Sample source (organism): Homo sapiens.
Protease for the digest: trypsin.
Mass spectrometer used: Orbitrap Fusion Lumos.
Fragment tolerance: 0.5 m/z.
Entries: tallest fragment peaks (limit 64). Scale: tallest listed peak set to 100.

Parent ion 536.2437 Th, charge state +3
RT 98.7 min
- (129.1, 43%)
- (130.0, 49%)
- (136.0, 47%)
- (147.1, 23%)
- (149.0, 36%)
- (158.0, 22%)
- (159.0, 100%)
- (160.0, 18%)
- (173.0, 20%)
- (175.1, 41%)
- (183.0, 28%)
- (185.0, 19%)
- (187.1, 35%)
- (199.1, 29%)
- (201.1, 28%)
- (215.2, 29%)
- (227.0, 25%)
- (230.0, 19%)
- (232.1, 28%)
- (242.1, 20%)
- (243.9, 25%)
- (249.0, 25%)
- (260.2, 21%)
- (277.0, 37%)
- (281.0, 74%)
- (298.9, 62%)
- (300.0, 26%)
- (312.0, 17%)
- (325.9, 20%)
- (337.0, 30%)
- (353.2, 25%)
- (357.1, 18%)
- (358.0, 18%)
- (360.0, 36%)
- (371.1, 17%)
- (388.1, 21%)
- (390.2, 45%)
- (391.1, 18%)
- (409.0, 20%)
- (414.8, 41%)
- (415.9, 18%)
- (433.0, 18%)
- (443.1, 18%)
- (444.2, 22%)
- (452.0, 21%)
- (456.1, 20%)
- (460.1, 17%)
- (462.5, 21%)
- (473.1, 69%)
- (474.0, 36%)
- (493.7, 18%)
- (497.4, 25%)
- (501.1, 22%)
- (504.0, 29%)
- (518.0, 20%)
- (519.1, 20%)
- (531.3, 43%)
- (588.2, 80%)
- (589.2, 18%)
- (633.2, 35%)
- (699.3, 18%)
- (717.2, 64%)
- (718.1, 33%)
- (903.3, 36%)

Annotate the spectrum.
[(159.0, "immonium W"), (588.2, "y5"), (473.1, "y4"), (717.2, "y6"), (390.2, "b3"), (175.1, "y1"), (277.0, "b2"), (903.3, "y7"), (360.0, "y3"), (633.2, "b5"), (718.1, "y6 M+1"), (504.0, "b4"), (232.1, "y2"), (249.0, "a2"), (158.0, "y1-NH3"), (452.0, "y7^2"), (456.1, "y4-NH3"), (589.2, "y5 M+1")]

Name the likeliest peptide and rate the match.
M(+15.99)ELNEAWEDLQGR
Confidence: 99%
Other possibilities: none in contention

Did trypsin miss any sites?
None present.

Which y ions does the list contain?
y1, y2, y3, y4, y5, y6 and y7.

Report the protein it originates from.
Spectrin alpha chain, erythrocytic 1 (SPTA1, P02549), residues 1265 to 1277.

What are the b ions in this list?
b2, b3, b4 and b5.